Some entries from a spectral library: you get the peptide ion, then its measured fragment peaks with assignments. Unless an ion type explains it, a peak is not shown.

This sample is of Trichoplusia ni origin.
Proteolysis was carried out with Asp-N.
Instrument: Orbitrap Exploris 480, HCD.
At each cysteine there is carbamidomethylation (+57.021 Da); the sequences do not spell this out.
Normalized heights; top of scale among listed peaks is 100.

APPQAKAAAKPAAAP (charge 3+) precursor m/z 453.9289
141.102 13 a2
143.082 2 AA internal
167.119 2 PP-CO internal
169.097 18 b2
187.108 100 y2
195.113 3 PP internal
226.119 6 PQ internal
240.135 17 y3-H2O
297.157 4 PQA internal
311.172 9 y4-H2O
323.172 3 PPQ internal
394.209 3 b4
458.773 2 b10-H2O^2+
467.778 11 b10^2+
516.307 3 b11^2+
516.808 4 b11^2+ M+1
522.304 4 PPQAK internal
551.824 9 b12^2+
567.325 3 PQAKAA internal
575.330 2 b6-H2O
587.341 11 b13^2+
587.843 12 b13^2+ M+1
593.345 4 b6
664.377 6 b7
707.424 3 a8
735.417 6 b8
934.548 8 b10
How sure: 0.90
Alternative assignments: APPQAKAAKAPAAAP [0.10]

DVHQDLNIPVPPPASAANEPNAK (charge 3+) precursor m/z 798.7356
129.102 28 y1-H2O
130.087 5 y1-NH3
187.108 100 a2
195.114 7 PP internal
429.246 9 y4
535.267 13 y11^2+
583.794 73 y12^2+
595.248 9 b5
632.320 95 y13^2+
743.375 4 y7
822.376 34 b7
901.439 10 y9
918.443 7 b8-NH3
935.460 45 b8
1032.518 6 b9
1069.531 28 y11
1131.583 13 b10
1166.587 17 y12
1263.633 20 y13
1362.703 6 y14
How sure: 0.99

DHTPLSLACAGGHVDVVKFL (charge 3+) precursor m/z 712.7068
120.081 47 Imm-F
132.102 3 y1
133.043 4 Imm-C(cam)
183.149 8 PL-CO internal
201.124 3 LS internal
211.144 7 PL internal
225.098 10 a2
228.171 5 VK internal
235.083 5 b2-H2O
239.114 6 HT internal
253.093 100 b2
276.171 3 KF internal
279.171 25 y2
294.182 4 TPL-H2O internal
298.177 7 PLS internal
312.192 2 TPL internal
314.171 3 VDV internal
336.131 24 b3-H2O
354.141 53 b3
373.695 2 b7-H2O^2+
407.265 14 y3
411.261 3 PLSL internal
482.298 3 PLSLA internal
546.268 2 b5-H2O
633.300 4 b6-H2O
650.297 4 b13-H2O^2+
651.304 4 b6
659.303 3 b13^2+
699.834 2 b14-H2O^2+
707.034 3 precursor-NH3^3+
720.430 3 y6
746.384 4 b7-H2O
757.345 13 b15-H2O^2+
764.397 4 b7
766.354 10 b15^2+
806.883 10 b16-H2O^2+
815.887 11 b16^2+
817.427 6 b8-H2O
835.430 5 b8
856.415 5 b17-H2O^2+
856.916 6 b17-H2O^2+ M+1
865.424 4 b17^2+
891.983 5 y17^2+
892.487 7 y17^2+ M+1
1070.599 4 y10
1141.636 4 y11
1301.668 6 y12
1372.699 5 y13
1572.824 3 y15
How sure: 0.90

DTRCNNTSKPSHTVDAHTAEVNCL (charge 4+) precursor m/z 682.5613
132.102 28 y1
133.043 72 Imm-C(cam)
274.122 8 y2-H2O
292.133 51 y2
302.136 8 TAE internal
310.152 6 AHT internal
423.199 6 PSHT internal
466.880 7 b12^3+
500.562 6 b13^3+
587.766 6 b10^2+
616.287 6 y5-H2O
631.288 6 b11^2+
641.292 10 b17^3+
641.626 14 b17^3+ M+1
674.973 37 b18^3+
678.306 8 precursor-NH3^4+
690.809 9 b12-H2O^2+
698.652 23 b19^3+
698.986 39 b19^3+ M+1
699.816 19 b12^2+
732.335 23 y20^3+
741.667 100 b20^3+
750.341 11 b13^2+
774.688 21 b21^3+
790.862 7 b14-H2O^2+
799.875 10 b14^2+
812.706 28 b22^3+
848.381 7 b15-H2O^2+
857.382 28 b15^2+
862.344 8 b7
892.907 19 b16^2+
931.382 7 b8-H2O
949.383 17 b8
961.432 16 b17^2+
1077.478 31 b9
1111.995 9 b20^2+
1161.535 6 b21^2+
How sure: 0.99

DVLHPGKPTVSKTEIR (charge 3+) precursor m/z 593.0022
175.119 15 y1
187.108 30 a2
215.103 30 b2
283.177 25 PGK internal
288.203 33 y2
416.747 7 y7^2+
437.252 16 a4
465.247 20 b4
483.945 18 y13^3+
515.799 29 y9^2+
518.296 24 y4
580.346 15 PGKPTV internal
586.998 9 precursor-H2O^3+
608.355 10 y11^2+
646.390 11 y5
647.878 10 y12-H2O^2+
656.884 100 y12^2+
725.415 23 y13^2+
733.421 49 y6
745.408 7 b14^2+
832.490 13 y7
933.545 5 y8
1030.590 79 y9
1215.708 9 y11
1312.757 11 y12
How sure: 0.99